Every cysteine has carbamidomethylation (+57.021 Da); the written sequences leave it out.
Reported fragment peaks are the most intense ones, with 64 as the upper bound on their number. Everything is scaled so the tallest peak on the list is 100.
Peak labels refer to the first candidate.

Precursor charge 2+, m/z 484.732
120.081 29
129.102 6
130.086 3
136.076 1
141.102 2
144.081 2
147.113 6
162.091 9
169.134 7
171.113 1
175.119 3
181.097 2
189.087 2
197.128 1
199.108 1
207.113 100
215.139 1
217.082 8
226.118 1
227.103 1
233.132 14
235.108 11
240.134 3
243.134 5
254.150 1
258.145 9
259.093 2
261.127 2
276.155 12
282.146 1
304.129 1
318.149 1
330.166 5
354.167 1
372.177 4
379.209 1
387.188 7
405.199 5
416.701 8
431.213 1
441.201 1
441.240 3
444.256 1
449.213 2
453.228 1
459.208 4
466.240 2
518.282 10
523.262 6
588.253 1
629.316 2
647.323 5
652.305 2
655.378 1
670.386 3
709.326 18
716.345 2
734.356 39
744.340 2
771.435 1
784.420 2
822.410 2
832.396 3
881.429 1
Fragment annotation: 147.11 [y1+ +K], 276.16 [y2+ +E], 405.20 [y3+ +E], 518.28 [y4+ +L], 647.32 [y5+ +E], 734.36 [y6+ +S], 881.43 [y7+ +F], 235.11 [b2+ +SF], 129.10 [y1-H2O+], 130.09 [y1-NH3+], 258.15 [y2-H2O+], 387.19 [y3-H2O+], 629.32 [y5-H2O+], 716.35 [y6-H2O+], 304.13 [b3-H2O+], 207.11 [a2+], 189.09 [internal-SE-CO], 215.14 [internal-EL-CO], 217.08 [internal-SE], 243.13 [internal-EL], 259.09 [internal-EE], 330.17 [internal-SEL], 354.17 [internal-ELE-H2O], 372.18 [internal-ELE], 459.21 [internal-SELE], 120.08 [F immonium]
Matches:
* SFSELEEK - 99%
PTMs: none
Monoisotopic mass: 967.4498 Da
Matched intensity: 70%
Cleavages seen: 7 of 7
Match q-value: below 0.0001
From protein: Serine/threonine-protein kinase ULK3 (ULK3, Q6PHR2)
Protein positions: 217-224
Organism: Homo sapiens
Observed mass: 967.449 Da
Order not shown by the fragments: none
Likely co-fragmented peptide: M[+15.9949]IGEGSFGR (2+, m/z 485.23): 175.12 [y1+], 261.13 [b2+], 318.15 [b3+], 379.21 [y3+], 466.24 [y4+], 523.26 [y5+], 652.31 [y6+], 709.33 [y7+], 822.41 [y8+]

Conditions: The sample derives from Homo sapiens. Experimental condition: strain: MOLM-14; material: cells; genotype: NRAS G12C; extract: multiplexed kinase inhibitor bead enrichment. The enzyme used for digestion was trypsin. Instrument: Q Exactive HF; fragmentation: HCD.